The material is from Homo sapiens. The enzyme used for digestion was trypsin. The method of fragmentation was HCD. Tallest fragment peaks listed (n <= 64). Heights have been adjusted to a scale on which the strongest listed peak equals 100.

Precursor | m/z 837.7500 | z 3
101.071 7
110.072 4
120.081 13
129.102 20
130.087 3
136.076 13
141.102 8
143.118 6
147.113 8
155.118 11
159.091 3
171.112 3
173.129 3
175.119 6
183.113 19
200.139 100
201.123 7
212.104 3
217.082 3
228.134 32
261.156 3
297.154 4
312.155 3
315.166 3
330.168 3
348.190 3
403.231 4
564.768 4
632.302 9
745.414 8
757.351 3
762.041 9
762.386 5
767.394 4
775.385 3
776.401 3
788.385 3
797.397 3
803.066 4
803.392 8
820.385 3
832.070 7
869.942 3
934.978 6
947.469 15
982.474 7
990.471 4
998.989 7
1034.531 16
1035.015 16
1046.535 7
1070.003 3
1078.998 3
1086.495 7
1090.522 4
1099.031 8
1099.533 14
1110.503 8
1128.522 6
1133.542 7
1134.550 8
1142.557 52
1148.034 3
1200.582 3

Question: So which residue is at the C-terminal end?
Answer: Lysine, i.e. K.

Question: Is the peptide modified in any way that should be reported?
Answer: No, nothing to report.

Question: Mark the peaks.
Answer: y1 (147.113) | y2 (261.156) | y4 (403.231) | y7 (745.414) | y9 (947.469) | y10 (1046.535) | y17^2 (998.989) | y18^2 (1034.531) | y19^2 (1099.031) | y20^2 (1142.557) | y20^3 (762.041) | b2 (228.134) | b3 (315.166) | b19^2 (1090.522) | y1-H2O (129.102) | y1-NH3 (130.087) | y17-NH3^2 (990.471) | y20-H2O^2 (1133.542) | b3-H2O (297.154) | b17-NH3^2 (982.474) | a2 (200.139) | prec-NH3^3 (832.070) | internal IS-CO (173.129) | internal IS-H2O (183.113) | internal IS (201.123) | internal SE (217.082) | internal ISE-H2O (312.155) | internal ISE (330.168) | imm Q (101.071) | imm Y (136.076) | imm W (159.091) | y19^2 M+1 (1099.533)

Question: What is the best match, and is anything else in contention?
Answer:
* NISEAEEWYKSKVSDLTQAANK (confidence 99%)